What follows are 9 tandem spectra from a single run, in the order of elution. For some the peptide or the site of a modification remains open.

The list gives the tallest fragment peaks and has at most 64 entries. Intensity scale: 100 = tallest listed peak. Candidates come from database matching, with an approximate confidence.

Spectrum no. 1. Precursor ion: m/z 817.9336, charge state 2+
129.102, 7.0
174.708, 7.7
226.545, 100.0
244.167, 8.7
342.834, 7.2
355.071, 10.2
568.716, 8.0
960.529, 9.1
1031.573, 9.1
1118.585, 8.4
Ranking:
1) LGSSTASATSTTLAAAPK: possible, 60%
2) another sequence or form: possible, 40%
Marked peaks:
1031.573 → y11
960.529 → y10
244.167 → y2
1118.585 → y12
129.102 → y1-H2O

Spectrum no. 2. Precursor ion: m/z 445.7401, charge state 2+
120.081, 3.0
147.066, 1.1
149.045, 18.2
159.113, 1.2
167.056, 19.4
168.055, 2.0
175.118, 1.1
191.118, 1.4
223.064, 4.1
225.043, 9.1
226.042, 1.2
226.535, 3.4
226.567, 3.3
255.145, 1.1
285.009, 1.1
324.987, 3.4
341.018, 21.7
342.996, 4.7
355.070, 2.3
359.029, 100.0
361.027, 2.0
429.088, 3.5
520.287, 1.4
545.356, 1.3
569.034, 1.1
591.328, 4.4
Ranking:
1) (+42.01)-ASVAFTPR: probable, 90%
Monoisotopic mass: 889.4658 Da
From protein: 3-oxoacyl-[acyl-carrier-protein] reductase (FOMPIDRAFT_86454, S8DQG9)
Residues the ladder does not order: A1-V3, F5-P7
Marked peaks:
591.328 → y5
120.081 → immonium F
520.287 → y4
255.145 → y2-NH3
175.118 → y1

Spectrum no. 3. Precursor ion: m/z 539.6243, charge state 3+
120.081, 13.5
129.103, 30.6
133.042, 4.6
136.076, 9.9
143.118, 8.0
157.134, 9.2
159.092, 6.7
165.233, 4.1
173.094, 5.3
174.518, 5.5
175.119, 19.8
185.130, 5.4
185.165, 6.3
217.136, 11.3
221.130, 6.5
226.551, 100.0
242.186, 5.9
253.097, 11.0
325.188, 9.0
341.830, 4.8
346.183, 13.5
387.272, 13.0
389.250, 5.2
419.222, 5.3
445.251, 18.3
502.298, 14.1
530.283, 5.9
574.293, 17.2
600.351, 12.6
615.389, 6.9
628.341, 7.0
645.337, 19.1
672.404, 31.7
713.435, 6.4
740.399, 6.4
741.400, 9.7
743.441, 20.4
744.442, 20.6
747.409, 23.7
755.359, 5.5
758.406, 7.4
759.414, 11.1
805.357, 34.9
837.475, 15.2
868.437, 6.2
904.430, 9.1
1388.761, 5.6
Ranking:
1) IKFPNIVC(+57.02)AEVGNR: confident, 99%
Monoisotopic mass: 1615.8504 Da
From protein: Argonaute-like protein (FOMPIDRAFT_1023402, S8ECS4)
Residues the ladder does not order: I1-K2, P4-N5, G12-N13
Marked peaks:
805.357 → y7
175.119 → y1
645.337 → y6
445.251 → y4
574.293 → y5
346.183 → y3
120.081 → immonium F
600.351 → b5
904.430 → y8
325.188 → int. PNI
713.435 → b6
242.186 → b2
389.250 → b3
133.042 → immonium C(cam)
Probably mixed in: LATKDAGTIAGLDVLR, charge 3, m/z 538.65; its peaks: b2 185.130, y3 387.272, y4 502.298, y6 672.404, y7 743.441, b8 758.406

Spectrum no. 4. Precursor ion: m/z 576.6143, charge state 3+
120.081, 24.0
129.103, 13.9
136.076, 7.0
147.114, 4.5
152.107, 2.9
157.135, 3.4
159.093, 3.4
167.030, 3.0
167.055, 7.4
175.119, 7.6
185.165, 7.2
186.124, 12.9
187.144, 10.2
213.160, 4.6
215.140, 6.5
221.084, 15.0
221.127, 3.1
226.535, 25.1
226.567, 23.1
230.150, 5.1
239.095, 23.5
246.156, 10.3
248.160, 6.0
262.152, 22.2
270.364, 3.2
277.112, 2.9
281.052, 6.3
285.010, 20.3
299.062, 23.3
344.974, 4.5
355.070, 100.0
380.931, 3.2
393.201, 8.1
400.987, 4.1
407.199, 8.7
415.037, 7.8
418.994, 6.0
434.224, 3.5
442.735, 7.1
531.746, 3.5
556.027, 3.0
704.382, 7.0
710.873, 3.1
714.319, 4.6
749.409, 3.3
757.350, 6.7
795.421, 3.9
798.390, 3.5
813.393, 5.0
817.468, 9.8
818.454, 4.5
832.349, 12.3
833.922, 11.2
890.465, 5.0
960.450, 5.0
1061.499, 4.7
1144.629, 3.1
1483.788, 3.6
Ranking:
1) LTFGTFTKYEYDSR: probable, 90%
Monoisotopic mass: 1726.8203 Da
From protein: Peptidase S8/S53 domain-containing protein (FOMPIDRAFT_1022793, S8EBS2)
Residues the ladder does not order: L1-T2, F3-F6, Y9-D12
Marked peaks:
120.081 → immonium F
262.152 → y2
832.349 → y6
187.144 → a2
175.119 → y1
136.076 → immonium Y
757.350 → y12++
215.140 → b2
960.450 → y7
1061.499 → y8
Probably mixed in: HGDKFEVVIVEDITK, charge 3, m/z 576.98; its peaks: y1 147.114, y2 248.160, y6 704.382, b6 714.319, b7 813.393, y7 817.468

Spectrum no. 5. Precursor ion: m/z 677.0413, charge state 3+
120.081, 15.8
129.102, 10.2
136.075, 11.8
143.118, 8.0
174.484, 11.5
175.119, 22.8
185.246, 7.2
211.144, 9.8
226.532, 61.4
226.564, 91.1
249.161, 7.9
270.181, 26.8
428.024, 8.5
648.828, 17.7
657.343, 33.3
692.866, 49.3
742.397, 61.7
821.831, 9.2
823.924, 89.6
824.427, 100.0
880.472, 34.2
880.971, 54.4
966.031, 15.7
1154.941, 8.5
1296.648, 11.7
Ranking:
1) VGILYVAPGQREESEILR: probable, 90%
Monoisotopic mass: 2028.1004 Da
From protein: Rap-GAP domain-containing protein (FOMPIDRAFT_1166653, S8DVZ4)
Residues the ladder does not order: V1-I3, P8-L17
Marked peaks:
824.427 → y14++ iso1
823.924 → y14++
742.397 → y13++
880.971 → y15++ iso1
692.866 → y12++
880.472 → y15++
657.343 → y11++
270.181 → b3
175.119 → y1
648.828 → y11-NH3++
136.075 → immonium Y
1296.648 → y11-NH3
129.102 → a2

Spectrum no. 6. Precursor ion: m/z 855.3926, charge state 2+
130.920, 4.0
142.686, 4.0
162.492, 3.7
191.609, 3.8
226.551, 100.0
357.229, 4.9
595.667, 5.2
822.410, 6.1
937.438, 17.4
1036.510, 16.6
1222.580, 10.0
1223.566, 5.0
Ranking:
1) ETEQWVDAQEAFTR: probable, 90%
Monoisotopic mass: 1708.7693 Da
From protein: Prolyl endopeptidase (FOMPIDRAFT_1035541, S8EF69)
Residues the ladder does not order: E1-Q4, A8-R14
Marked peaks:
937.438 → y8
1036.510 → y9
1222.580 → y10
822.410 → y7

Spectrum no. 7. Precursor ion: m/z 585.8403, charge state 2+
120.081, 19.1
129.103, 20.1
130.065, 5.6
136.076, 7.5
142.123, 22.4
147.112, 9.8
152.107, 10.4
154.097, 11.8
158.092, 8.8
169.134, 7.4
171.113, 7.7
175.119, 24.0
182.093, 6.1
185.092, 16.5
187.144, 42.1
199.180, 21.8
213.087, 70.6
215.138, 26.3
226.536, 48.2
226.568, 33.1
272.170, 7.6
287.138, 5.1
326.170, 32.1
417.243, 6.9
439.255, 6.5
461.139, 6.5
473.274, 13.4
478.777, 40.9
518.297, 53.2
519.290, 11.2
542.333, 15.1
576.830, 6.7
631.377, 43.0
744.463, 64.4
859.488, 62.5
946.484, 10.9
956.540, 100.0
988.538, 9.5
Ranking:
1) LTPDLLTIER: confident, 99%
Monoisotopic mass: 1169.6656 Da
Residues the ladder does not order: L1-T2, I8-E9
Marked peaks:
956.540 → y8
213.087 → int. PD
744.463 → y6
859.488 → y7
518.297 → y4
631.377 → y5
187.144 → a2
478.777 → y8++
326.170 → int. PDL
215.138 → b2
175.119 → y1
185.092 → int. PD-CO
158.092 → y1-NH3
417.243 → y3
576.830 → p-H2O++
439.255 → int. PDLL
287.138 → y2-NH3

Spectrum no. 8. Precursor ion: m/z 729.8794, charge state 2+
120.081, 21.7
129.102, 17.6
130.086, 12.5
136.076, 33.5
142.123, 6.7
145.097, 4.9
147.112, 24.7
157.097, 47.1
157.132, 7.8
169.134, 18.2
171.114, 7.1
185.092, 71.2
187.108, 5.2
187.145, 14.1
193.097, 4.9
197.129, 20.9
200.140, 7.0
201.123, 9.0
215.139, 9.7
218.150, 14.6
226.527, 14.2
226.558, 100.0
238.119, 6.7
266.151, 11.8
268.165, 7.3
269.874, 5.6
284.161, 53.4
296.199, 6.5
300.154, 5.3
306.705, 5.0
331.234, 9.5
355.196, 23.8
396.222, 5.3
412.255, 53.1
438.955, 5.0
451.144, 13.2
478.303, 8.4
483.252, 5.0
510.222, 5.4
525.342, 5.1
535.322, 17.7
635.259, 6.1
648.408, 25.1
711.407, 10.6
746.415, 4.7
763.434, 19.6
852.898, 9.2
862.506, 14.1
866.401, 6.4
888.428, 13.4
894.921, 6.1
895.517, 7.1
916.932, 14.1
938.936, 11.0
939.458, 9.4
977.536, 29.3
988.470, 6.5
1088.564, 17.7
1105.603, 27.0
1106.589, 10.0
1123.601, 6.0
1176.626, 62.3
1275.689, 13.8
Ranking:
1) DGYDIAIADIPPAK: confident, 99%
Monoisotopic mass: 1457.7402 Da
From protein: NAD-binding protein (FOMPIDRAFT_158592, S8FWU7)
Residues the ladder does not order: D1-D4, A8-D9
Marked peaks:
412.255 → y4
136.076 → immonium Y
147.112 → y1
129.102 → y1-H2O
218.150 → y2
451.144 → b4
130.086 → y1-NH3
711.407 → y7
1106.589 → y11-NH3
201.123 → y2-NH3
895.517 → y9
200.140 → y2-H2O
635.259 → b6
525.342 → y5
Probably mixed in: SPVAQDVDLGFLAK, charge 2, m/z 730.39; its peaks: b2 185.092, b3 284.161, y3 331.234, b4 355.196, y4 478.303, b5 483.252, y5 535.322, y6 648.408, y7 763.434, y8 862.506, y11 1176.626, y12 1275.689

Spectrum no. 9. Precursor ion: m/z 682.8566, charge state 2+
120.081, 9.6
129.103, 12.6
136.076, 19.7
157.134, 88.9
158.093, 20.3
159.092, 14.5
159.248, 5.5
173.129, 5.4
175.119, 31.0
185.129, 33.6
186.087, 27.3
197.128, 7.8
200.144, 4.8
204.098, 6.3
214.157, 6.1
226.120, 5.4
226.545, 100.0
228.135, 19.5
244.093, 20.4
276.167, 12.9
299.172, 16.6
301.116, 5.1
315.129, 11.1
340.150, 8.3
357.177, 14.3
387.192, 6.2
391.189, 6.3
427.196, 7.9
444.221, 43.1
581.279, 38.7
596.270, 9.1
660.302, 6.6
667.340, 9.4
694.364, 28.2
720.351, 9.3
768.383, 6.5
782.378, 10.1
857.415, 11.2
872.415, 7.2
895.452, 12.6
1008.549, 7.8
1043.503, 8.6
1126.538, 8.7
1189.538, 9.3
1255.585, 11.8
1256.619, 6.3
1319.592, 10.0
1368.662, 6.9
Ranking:
1) INELLDYIDTR: confident, 99%
Monoisotopic mass: 1363.6983 Da
From protein: Structural maintenance of chromosomes protein (FOMPIDRAFT_1037945, S8DX93)
Residues the ladder does not order: I1-N2, Y7-I8
Marked peaks:
175.119 → y1
158.093 → y1-NH3
136.076 → immonium Y
228.135 → b2
357.177 → b3
276.167 → y2
895.452 → y7
782.378 → y6
667.340 → y5
340.150 → b3-NH3
1008.549 → y8
391.189 → y3

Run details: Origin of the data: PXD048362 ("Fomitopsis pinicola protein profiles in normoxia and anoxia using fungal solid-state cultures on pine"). Sample from Fomitopsis pinicola. Protease used: trypsin. The instrument used was Orbitrap Exploris 480.